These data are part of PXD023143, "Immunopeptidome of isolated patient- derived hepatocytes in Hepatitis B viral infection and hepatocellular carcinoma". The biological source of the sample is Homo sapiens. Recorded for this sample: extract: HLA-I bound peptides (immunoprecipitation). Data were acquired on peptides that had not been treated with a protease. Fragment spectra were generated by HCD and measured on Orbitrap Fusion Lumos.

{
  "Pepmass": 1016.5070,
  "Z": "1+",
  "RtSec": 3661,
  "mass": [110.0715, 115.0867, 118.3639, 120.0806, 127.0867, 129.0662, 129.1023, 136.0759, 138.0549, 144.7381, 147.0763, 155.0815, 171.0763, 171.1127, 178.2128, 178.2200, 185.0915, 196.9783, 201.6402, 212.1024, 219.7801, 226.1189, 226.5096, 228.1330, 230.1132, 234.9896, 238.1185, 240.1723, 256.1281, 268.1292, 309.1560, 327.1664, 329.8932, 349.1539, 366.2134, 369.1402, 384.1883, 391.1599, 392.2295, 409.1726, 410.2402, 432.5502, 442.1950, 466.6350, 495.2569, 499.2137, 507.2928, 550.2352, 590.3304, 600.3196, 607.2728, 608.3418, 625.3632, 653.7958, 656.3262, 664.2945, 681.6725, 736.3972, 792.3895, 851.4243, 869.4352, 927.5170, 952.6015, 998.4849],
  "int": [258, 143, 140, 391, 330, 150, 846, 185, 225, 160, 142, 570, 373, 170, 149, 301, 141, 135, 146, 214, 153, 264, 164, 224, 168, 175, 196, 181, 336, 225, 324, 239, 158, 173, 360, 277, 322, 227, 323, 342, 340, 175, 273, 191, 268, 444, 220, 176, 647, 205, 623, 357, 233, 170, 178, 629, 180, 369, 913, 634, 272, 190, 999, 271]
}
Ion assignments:
y3 409.1726
y5 607.2728
y6 664.2945
y7 792.3895
b4 410.2402
b5 507.2928
b6 608.3418
b7 736.3972
b8 851.4243
y3-H2O 391.1599
b4-H2O 392.2295
b6-H2O 590.3304
int(GPT-H2O) 238.1185
int(GPT) 256.1281
int(PTQ-H2O) 309.1560
int(PTQ) 327.1664
int(GPTQ) 384.1883
int(PTQD) 442.1950
immonium F 120.0806
First choice: [Gln->pyro-Glu]-QIKGPTQDF (near certain, 99%)
Modifications: cyclisation to pyroglutamate on the N-terminus
Elemental formula: C46H69N11O15
Precursor error: +2.2 ppm
Intensity explained: 41%
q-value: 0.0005
Taxon: Homo sapiens
Observed mass: 1015.500 Da